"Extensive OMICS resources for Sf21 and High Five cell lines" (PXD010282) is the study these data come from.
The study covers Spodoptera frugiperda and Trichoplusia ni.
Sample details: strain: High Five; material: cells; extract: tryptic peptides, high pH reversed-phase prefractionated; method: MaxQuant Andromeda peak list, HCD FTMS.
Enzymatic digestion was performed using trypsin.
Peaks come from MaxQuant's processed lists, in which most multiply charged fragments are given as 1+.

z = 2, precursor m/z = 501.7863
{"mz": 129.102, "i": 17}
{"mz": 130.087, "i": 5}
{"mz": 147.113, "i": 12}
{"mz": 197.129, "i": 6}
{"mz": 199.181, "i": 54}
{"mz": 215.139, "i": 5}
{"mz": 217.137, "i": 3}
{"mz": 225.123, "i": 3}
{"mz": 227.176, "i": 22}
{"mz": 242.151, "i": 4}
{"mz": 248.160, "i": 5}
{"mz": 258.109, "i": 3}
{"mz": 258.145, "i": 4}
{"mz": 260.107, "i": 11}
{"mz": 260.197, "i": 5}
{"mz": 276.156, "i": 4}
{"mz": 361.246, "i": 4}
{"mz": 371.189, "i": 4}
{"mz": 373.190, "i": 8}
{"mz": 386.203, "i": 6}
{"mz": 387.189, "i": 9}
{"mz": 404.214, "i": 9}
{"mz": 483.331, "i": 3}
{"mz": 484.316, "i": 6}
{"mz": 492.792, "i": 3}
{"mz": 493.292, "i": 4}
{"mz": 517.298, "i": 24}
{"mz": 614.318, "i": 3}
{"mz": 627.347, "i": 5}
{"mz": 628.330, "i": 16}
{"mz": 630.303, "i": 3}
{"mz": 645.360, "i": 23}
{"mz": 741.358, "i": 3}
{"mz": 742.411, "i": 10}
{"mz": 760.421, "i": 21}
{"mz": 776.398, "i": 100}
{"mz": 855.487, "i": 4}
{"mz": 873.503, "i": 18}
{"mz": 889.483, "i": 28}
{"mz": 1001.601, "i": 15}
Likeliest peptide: LLMQLQEK (secure)
Elemental formula: C44H79N11O13S | Error: +0.1 ppm | Explained intensity: 74% | Precursor neutral mass: 1001.558 Da | Residues whose order the peaks leave open: none
Matched peaks: 147.113 = y(1) | 276.156 = y(2) | 404.214 = y(3) | 517.298 = y(4) | 645.360 = y(5) | 776.398 = y(6) | 889.483 = y(7) | 227.176 = b(2) | 129.102 = y(1)-H2O | 130.087 = y(1)-NH3 | 258.145 = y(2)-H2O | 386.203 = y(3)-H2O | 387.189 = y(3)-NH3 | 627.347 = y(5)-H2O | 628.330 = y(5)-NH3 | 199.181 = a(2) | 242.151 = int. QL | 258.109 = int. QE | 260.107 = int. MQ | 373.190 = int. LMQ